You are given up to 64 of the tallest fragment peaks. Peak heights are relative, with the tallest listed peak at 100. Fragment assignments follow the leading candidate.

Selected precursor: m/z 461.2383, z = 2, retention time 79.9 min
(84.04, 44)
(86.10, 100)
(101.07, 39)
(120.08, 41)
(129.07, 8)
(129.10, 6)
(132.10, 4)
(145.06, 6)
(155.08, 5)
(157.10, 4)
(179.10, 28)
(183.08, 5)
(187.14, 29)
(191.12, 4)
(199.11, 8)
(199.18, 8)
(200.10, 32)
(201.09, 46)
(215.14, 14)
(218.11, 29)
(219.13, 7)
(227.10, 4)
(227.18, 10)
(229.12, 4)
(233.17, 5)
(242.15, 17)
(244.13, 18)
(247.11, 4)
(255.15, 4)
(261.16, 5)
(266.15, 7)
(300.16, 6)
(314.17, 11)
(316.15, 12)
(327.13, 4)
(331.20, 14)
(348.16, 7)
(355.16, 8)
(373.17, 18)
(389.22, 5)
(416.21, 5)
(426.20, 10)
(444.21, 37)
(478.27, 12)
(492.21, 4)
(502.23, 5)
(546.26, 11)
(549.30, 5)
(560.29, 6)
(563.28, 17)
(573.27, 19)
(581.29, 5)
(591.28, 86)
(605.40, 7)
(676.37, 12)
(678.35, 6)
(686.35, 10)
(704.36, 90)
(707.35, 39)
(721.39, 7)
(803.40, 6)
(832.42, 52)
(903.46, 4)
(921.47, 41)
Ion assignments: {"86.10": "immonium L/I", "704.36": "b(7)", "591.28": "b(6)", "832.42": "b(8)", "201.09": "y(2)-NH3", "84.04": "immonium E-H2O", "120.08": "immonium F", "101.07": "immonium Q", "444.21": "b(5)", "200.10": "y(2)-H2O", "218.11": "y(2)", "573.27": "b(6)-H2O", "244.13": "b(3)", "373.17": "b(4)", "563.28": "a(6)", "242.15": "internal LQ", "331.20": "y(3)", "676.37": "a(7)", "478.27": "y(4)", "314.17": "y(3)-NH3", "426.20": "b(5)-H2O", "686.35": "b(7)-H2O", "355.16": "b(4)-H2O", "348.16": "internal EAF", "678.35": "y(6)", "300.16": "internal VEA", "145.06": "b(2)", "129.10": "internal GV-CO", "389.22": "internal FLQ", "261.16": "internal FL", "233.17": "internal FL-CO", "549.30": "y(5)", "416.21": "a(5)", "157.10": "internal GV", "229.12": "internal VE"}
Sequence: SGVEAFLQA
Posterior probability: 99%
Elemental formula: C41H64N10O14
Mass error: +1.8 ppm
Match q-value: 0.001
Protein match: Insulin receptor substrate 2 (IRS2, Q9Y4H2)

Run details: The sample was obtained from Homo sapiens. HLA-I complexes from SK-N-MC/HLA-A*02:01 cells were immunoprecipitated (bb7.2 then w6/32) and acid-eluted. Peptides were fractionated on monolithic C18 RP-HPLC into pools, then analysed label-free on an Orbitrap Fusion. Experimental condition: run type: fraction series; strain: SK-N-MC expressing HLA-A*02:01; material: cells; health: Ewing sarcoma; treatment: untreated; extract: HLA class I peptides (bb7.2 immunoprecipitation); fraction: 3. Proteolytic digestion was not part of the sample preparation. Data acquired on Orbitrap Fusion.